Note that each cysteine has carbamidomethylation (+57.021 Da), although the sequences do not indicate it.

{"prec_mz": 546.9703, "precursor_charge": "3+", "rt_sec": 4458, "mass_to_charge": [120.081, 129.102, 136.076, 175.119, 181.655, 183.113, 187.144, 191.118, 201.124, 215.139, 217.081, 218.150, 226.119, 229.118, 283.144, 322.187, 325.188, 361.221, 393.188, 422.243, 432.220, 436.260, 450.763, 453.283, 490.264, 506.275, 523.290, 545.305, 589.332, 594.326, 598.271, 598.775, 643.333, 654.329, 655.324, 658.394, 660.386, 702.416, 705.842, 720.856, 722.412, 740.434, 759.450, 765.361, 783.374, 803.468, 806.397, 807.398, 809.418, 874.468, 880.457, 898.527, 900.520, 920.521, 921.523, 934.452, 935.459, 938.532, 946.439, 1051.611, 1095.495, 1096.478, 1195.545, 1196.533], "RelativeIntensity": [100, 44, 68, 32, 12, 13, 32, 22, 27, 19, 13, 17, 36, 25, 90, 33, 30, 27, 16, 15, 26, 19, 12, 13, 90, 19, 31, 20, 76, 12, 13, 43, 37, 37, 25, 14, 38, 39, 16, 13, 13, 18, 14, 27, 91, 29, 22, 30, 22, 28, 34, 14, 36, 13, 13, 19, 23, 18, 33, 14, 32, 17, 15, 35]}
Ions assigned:
* 218.150 = y(2)
* 436.260 = y(4)
* 594.326 = y(6)
* 809.418 = y(8)
* 880.457 = y(9)
* 490.264 = y(10)++
* 322.187 = b(3)
* 660.386 = b(6)
* 759.450 = b(7)
* 523.290 = b(10)++
* 129.102 = y(1)-H2O
* 201.124 = y(2)-NH3
* 432.220 = y(9)-NH3++
* 120.081 = immonium F
Peptide call: AHIPQLVASQSAFAAK
Certainty: probable, 85%
Chemical formula: C74H119N21O21
Intensity explained: 27%
Bonds covered: 7 of 15
Protein match: ESAT-6-like protein EsxG (esxG, O53692)
Protein's organism: Mycobacterium tuberculosis
Observed mass: 1637.889 Da

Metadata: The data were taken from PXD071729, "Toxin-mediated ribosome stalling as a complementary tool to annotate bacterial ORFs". Species: Mycobacterium tuberculosis H37Rv. The protease used was trypsin. Acquired on Orbitrap Eclipse.